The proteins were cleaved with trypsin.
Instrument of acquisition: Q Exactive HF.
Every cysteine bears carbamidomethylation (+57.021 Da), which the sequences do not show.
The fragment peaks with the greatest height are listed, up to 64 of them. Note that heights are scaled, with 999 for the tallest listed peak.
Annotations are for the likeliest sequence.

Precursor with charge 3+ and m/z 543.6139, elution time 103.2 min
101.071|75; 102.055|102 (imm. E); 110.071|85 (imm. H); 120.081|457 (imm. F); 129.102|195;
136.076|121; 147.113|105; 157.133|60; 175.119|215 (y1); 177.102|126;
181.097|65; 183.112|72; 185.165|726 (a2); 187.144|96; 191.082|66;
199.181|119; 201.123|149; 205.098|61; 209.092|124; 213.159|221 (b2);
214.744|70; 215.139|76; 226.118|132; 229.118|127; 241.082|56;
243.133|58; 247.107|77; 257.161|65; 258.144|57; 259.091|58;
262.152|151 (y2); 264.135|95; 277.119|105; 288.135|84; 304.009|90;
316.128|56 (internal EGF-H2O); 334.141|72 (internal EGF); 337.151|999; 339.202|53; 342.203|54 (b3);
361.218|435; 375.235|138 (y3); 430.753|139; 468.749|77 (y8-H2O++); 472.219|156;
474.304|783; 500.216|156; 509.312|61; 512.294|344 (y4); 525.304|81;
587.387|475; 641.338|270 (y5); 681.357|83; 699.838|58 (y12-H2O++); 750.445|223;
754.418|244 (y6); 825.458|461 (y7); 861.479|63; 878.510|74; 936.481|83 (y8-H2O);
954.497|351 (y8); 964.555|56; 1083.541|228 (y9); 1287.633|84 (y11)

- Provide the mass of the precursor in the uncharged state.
  1627.820 Da, which is the difference m/z − 1.00728 multiplied by 3.

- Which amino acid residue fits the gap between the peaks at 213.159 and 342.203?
  Spacing 129.044 -> glutamate (E), residue mass 129.043.

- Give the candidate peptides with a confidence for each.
  IVEGFEEALEHISR [0.99]

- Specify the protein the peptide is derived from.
  Gamma-glutamyl phosphate reductase (proA, A0AAI8QHW0), residues 318 to 331.

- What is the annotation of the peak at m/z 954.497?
  m/z 954.497 is identified as y8, representing the last 8 residues (EALEHISR), charge 1+.

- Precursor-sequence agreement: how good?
  Compared with the calculated m/z (543.6141), the error amounts to -0.4 ppm.